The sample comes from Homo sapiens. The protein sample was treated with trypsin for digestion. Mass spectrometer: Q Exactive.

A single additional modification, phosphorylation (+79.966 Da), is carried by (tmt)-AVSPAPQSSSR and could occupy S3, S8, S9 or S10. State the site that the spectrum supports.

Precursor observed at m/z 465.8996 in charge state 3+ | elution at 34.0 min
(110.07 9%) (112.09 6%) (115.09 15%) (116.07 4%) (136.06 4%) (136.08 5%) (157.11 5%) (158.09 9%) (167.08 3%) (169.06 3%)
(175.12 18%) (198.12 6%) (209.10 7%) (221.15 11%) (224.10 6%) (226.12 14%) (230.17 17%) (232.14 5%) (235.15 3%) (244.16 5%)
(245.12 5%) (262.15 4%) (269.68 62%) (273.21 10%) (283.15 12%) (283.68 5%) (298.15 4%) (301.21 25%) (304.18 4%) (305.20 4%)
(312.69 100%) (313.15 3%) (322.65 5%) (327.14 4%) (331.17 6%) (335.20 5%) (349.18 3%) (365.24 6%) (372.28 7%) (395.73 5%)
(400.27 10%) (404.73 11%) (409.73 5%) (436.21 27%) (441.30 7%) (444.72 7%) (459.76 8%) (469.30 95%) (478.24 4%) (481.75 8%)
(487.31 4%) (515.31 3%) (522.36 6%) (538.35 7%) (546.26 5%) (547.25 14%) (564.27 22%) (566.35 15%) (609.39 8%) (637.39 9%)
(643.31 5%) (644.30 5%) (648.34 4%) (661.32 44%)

It is on S3, making the peptide (tmt)-AVS(ph)PAPQSSSR. Evidence: y_4 at 436.21, y_5 at 564.27 and y_6 at 661.32. Fits S3. Does not fit S8. Judged by y_4 at 436.21, y_5 at 564.27 and y_6 at 661.32, the fit is to S3 and not to S9. Take y_4 at 436.21, y_5 at 564.27 and y_6 at 661.32: this evidence fits S3 and not S10.

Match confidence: high
Peak labels: Imm-R-NH3 112.09; y_1-H2O 157.11; y_1-NH3 158.09; y_1 175.12; internal PQ-CO 198.12; internal PQ 226.12; whole tag 230.17; y_2-NH3 245.12; y_2 262.15; a_1 273.21; b_1 301.21; internal PQS 313.15; y_6-NH3^2+ 322.65; y_6^2+ 331.17; y_3 349.18; a_2 372.28; b_2 400.27; y_4 436.21; b_3-H3PO4 469.30; y_5-H2O 546.26; y_5-NH3 547.25; y_5 564.27; b_4-H3PO4 566.35; b_5-H3PO4 637.39; y_6-H2O 643.31; y_6-NH3 644.30; y_6 661.32